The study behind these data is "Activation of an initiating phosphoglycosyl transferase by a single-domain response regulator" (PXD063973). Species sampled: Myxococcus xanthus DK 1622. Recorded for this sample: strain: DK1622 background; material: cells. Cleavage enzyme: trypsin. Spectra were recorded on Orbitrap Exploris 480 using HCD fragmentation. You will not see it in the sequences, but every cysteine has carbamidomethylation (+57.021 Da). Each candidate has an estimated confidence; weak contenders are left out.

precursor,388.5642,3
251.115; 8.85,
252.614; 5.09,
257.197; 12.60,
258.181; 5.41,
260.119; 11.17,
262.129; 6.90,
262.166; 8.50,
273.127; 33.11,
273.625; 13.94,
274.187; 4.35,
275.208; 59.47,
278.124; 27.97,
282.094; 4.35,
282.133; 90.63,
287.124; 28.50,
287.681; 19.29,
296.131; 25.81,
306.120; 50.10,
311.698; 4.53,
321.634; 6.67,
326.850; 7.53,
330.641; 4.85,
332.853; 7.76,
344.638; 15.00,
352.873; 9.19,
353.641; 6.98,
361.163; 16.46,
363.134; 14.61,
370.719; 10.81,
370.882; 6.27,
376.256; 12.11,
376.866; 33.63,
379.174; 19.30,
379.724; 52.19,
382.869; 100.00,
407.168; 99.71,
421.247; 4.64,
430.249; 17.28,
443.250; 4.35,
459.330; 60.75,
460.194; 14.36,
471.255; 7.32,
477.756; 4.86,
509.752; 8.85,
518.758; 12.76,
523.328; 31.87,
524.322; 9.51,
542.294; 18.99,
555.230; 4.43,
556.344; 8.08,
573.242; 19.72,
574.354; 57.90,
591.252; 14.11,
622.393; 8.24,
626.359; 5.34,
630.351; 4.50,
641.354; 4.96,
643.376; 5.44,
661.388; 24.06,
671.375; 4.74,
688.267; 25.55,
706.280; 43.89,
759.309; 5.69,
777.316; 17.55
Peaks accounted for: y2+ +KK at 275.208, y3+ +T at 376.256, y4+ +F at 523.328, y4++ at 262.166, y5+ +V at 622.393, y5++ at 311.698, b5+ at 471.255, b6+ +A at 542.294, y2-H2O+ at 257.197, y2-NH3+ at 258.181
Candidate sequences:
- AKEAAAVFTKK (probable, 90%)
Modified residues: none
Precursor error: -0.2 ppm
Intensity explained: 13%
Backbone bonds with an ion: 5 of 10
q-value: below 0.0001
From protein: D-lysine 5,6-aminomutase, beta subunit (kamE, Q1D464)
Species: Myxococcus xanthus
Precursor neutral mass: 1162.671 Da